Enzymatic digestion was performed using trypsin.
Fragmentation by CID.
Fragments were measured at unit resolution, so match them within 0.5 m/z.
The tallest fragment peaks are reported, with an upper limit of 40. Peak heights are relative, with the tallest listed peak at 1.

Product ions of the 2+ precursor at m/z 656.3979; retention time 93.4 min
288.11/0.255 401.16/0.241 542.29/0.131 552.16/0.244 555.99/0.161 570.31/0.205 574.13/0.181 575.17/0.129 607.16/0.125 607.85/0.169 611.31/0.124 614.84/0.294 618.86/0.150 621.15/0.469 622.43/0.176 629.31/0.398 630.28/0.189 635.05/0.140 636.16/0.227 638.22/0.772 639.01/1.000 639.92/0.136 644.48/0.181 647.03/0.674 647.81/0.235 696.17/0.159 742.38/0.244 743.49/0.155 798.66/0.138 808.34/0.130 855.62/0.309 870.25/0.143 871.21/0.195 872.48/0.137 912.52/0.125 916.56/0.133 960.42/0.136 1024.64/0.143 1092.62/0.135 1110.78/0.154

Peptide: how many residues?
A total of 11 residues.

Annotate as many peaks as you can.
- y2 +LR, 288.11
- y3 +L, 401.16
- y5 +DI, 629.31
- y6 +L, 742.38
- y7 +L, 855.62
- b5, 570.31
- b9, 1024.64
- y5-H2O, 611.31
- b5-H2O, 552.16
- prec-H2O^2+, 647.03
- y5 isotope, 630.28

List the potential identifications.
  EVVELLDILLR - 99%

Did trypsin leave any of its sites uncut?
No missed sites.